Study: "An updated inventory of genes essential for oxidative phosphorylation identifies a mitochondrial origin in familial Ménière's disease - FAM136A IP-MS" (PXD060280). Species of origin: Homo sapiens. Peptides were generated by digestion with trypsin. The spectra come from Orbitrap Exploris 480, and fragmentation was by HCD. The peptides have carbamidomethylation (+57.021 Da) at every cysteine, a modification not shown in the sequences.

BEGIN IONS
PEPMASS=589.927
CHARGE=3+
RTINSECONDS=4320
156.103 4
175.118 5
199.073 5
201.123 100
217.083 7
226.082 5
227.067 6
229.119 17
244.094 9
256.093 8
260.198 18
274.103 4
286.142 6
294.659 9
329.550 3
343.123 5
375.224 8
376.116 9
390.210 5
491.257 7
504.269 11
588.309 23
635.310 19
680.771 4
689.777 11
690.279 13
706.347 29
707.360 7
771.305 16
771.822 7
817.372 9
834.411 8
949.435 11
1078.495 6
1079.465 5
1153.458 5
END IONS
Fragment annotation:
m/z 199.073: SE-H2O internal
m/z 201.123: a2+
m/z 217.083: SE internal
m/z 229.119: b2+
m/z 244.094: DQ internal
m/z 256.093: GSE-H2O internal
m/z 260.198: y2+
m/z 274.103: GSE internal
m/z 286.142: b3+
m/z 375.224: y3+
m/z 376.116: MED internal
m/z 504.269: y4+
m/z 635.310: y5+
m/z 706.347: y6+
m/z 817.372: y7-NH3+
m/z 834.411: y7+
m/z 949.435: y8+
Proposed sequence: DIGSESTEDQAMEDIK (99%)
Elemental formula: C70H114N18O33S
Share of listed intensity explained: 65%
Bonds covered: 9 of 15
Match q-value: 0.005
Protein: Alpha-S1-casein (CSN1S1, P02662)
Taxon: Bos taurus